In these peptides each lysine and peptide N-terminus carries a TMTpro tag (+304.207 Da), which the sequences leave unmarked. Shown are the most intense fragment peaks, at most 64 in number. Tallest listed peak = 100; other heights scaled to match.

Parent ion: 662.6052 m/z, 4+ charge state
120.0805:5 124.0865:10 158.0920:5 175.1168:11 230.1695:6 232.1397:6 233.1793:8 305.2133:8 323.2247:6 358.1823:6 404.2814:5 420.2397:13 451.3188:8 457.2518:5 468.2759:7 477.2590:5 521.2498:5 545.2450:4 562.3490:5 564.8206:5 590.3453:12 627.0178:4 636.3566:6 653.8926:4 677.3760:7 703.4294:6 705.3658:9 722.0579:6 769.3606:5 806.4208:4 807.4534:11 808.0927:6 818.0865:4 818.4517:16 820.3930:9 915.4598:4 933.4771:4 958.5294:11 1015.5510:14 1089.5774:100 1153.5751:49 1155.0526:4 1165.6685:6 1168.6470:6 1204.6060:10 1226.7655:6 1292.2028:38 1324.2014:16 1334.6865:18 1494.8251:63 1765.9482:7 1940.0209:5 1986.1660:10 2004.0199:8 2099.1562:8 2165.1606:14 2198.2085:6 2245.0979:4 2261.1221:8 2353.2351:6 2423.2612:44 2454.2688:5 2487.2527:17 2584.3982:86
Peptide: DGIIDKEDLRDTFAAM(ox)GR
How sure: 0.99
Elemental formula: C101[13C]14H189N27[15N]4O37S; Calculated monoisotopic mass: 2646.3932 Da; Error: -0.6 ppm; Explained intensity: 47%; Bond coverage: 11 of 17; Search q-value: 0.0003
Annotation: 120.0805: imm(F), 158.0920: y(1)-NH3, 175.1168: y(1), 232.1397: y(2), 305.2133: intact tag, 420.2397: b(1), 457.2518: y(5)-CH4SO, 477.2590: b(2), 521.2498: y(5), 562.3490: a(3), 590.3453: b(3), 627.0178: b(11)^3, 677.3760: internal DKE, 703.4294: b(4), 705.3658: y(7)-CH4SO, 769.3606: y(7), 818.4517: b(5), 820.3930: y(8)-CH4SO, 1089.5774: y(10)-CH4SO, 1153.5751: y(10), 1204.6060: y(11)-CH4SO, 1324.2014: precursor^2, 1494.8251: b(8), 1765.9482: y(13)-CH4SO, 2198.2085: b(14)

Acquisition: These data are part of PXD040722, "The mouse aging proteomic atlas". The sample comes from Mus musculus. Recorded for this sample: strain: C57BL/6J; genotype: wild type; mixed in run: ages 6, 15, 24 and 30 months. The sample was digested using trypsin. Acquisition instrument: Orbitrap Fusion Lumos.